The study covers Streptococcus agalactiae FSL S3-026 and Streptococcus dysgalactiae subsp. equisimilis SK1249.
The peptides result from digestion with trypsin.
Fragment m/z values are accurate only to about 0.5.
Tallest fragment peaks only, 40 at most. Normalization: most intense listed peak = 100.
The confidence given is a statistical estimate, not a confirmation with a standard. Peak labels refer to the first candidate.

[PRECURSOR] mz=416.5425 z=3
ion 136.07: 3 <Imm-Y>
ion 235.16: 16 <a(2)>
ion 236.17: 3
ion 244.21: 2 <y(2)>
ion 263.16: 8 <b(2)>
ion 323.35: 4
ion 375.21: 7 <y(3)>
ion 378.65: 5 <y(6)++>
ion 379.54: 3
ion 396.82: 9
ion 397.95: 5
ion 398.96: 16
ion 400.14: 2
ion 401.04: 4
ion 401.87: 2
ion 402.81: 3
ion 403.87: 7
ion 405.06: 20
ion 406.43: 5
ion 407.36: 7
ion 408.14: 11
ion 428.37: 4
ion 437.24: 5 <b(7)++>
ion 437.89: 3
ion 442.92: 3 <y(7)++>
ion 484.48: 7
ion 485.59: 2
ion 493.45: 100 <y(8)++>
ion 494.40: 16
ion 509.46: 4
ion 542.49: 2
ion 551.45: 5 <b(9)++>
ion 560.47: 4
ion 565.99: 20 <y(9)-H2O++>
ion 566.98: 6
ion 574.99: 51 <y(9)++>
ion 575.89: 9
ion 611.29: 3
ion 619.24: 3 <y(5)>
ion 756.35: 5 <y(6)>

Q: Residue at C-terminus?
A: Lysine [K].

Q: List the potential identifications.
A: VYTKHEDMPK
P(correct): 0.99

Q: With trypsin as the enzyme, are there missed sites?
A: After K4; 1 in total.

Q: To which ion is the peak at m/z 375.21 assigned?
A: The annotation at m/z 375.21 is y(3), which stands for the last 3 residues (MPK), charge 1+.

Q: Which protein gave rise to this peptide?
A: Small ribosomal subunit protein uS8 (rpsH, Q8E7S7, Streptococcus agalactiae), residues 87 to 96.